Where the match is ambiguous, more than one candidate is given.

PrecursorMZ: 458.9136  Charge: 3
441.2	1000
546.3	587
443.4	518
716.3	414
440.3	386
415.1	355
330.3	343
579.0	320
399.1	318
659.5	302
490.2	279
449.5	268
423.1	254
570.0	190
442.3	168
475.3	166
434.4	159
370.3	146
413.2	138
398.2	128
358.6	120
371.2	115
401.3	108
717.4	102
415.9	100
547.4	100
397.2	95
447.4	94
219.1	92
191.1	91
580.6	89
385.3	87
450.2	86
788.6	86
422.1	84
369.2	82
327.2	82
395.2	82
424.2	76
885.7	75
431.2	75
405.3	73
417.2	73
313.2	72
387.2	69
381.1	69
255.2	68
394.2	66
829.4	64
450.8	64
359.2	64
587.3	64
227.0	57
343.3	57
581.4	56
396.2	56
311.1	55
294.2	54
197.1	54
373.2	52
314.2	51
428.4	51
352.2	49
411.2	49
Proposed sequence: AFGDVPEIANTLK (99%)
PTMs: none; Theoretical neutral mass: 1373.7191 Da; Share of listed intensity explained: 48%; Cleavages seen: 6 of 12; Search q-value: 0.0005
What each peak is: y4 = 475.3, y5 +A = 546.3, y6 +I = 659.5, y6(2+) = 330.3, y7 +E = 788.6, y7(2+) = 395.2, y8(2+) +P = 443.4, y11(2+) +GDV = 579.0, b2 +AF = 219.1, b5 +GDV = 490.2, b6 +P = 587.3, b6(2+) = 294.2, b7 +E = 716.3, b7(2+) = 358.6, b8 +I = 829.4, b8(2+) = 415.1, b9(2+) +A = 450.8, y3-18 = 343.3, y8-18(2+) = 434.4, y11-18(2+) = 570.0, b4-18 = 373.2, a2 = 191.1, y5 iso1 = 547.4, b7 iso1 = 717.4

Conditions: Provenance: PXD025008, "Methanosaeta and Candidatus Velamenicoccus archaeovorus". Conditions of this sample: run type: fraction series; organism: Methanosaeta and Candidatus Velamenicoccus archaeovorus (enrichment culture); material: cells; medium: methanogenic medium with limonene as carbon source; fraction: gel slice 02. Digest: trypsin. The peptide ions were fragmented by CID; the mass spectrometer was LTQ Orbitrap Velos. Fragments were measured at unit resolution, so match them within 0.5 m/z.